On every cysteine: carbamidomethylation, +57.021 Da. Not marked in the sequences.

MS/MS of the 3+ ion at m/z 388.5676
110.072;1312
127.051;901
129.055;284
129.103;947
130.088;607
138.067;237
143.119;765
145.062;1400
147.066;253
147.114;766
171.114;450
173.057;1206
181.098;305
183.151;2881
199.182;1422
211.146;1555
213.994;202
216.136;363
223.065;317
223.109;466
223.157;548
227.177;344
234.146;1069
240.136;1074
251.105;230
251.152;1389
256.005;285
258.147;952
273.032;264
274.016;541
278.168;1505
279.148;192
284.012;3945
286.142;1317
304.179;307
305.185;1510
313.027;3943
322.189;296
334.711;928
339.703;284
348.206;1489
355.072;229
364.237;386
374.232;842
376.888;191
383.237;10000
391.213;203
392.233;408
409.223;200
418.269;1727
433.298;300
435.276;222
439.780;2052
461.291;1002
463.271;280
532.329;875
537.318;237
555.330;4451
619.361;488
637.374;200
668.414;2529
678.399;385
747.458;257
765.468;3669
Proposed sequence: DGLLPLHIASK [very strong]
Mass error: +8.5 ppm
Protein's organism: Homo sapiens
Observed mass: 1162.681 Da
Residues the ladder does not order: D1-G2
Fragment annotation:
mz,ion
110.07,immonium H
129.10,y1-H2O
130.09,y1-NH3
143.12,GL-CO internal
145.06,a2
147.11,y1
171.11,GL internal
173.06,b2
183.15,LP-CO internal
199.18,LL-CO internal
211.15,LP internal
216.14,y2-H2O
223.16,LH-CO internal
227.18,LL internal
234.15,y2
251.15,LH internal
258.15,a3
278.17,y5(2+)
286.14,b3
305.19,y3
322.19,HIA internal
334.71,y6(2+)
348.21,PLH internal
364.24,LHI internal
374.23,y7-H2O(2+)
383.24,y7(2+)
409.22,HIAS internal
418.27,y4
435.28,LHIA internal
439.78,y8(2+)
461.29,LPLH internal
532.33,PLHIA internal
537.32,y5-H2O
555.33,y5
619.36,PLHIAS internal
668.41,y6
747.46,y7-H2O
765.47,y7

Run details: The origin of the sample is Homo sapiens. The digesting enzyme was trypsin. Fragmentation method: HCD.